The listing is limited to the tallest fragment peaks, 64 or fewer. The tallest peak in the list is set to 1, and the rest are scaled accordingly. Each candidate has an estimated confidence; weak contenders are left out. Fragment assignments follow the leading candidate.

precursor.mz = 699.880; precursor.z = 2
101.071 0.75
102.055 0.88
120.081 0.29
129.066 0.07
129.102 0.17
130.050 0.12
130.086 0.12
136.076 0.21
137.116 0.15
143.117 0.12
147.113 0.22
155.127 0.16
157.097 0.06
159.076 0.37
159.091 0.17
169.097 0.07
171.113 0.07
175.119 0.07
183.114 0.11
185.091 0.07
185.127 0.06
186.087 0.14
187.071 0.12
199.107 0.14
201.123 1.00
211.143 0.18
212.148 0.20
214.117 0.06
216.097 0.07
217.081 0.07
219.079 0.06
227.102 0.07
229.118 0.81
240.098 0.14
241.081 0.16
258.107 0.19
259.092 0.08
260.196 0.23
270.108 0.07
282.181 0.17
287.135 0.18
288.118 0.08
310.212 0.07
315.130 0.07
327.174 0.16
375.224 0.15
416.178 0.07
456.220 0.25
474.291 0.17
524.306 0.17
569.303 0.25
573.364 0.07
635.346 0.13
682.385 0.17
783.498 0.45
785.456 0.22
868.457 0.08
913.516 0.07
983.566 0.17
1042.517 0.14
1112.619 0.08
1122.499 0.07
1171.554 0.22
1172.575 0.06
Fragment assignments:
147.113 → y1
260.196 → y2
375.224 → y3
474.291 → y4
573.364 → y5
783.498 → y7
983.566 → y9
1112.619 → y10
159.076 → b2
287.135 → b3
416.178 → b4
129.102 → y1-H2O
130.086 → y1-NH3
270.108 → b3-NH3
101.071 → immonium Q
102.055 → immonium E
Candidate: TGQQ(+0.98)AEPLVVDLK (prob. 0.90) or TGQ(+0.98)QAEPLVVDLK (prob. 0.05)
Modified residues: deamidation on Q4 | Elemental formula: C61H103N15O22 | Theoretical neutral mass: 1397.7402 Da | Intensity explained: 35% | Protein match: Disabled homolog 2 (DAB2, P98082) | Measured neutral mass: 1397.745 Da

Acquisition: The sample originates from Homo sapiens. Peptides were generated by digestion with trypsin. Which fragmentation method? HCD.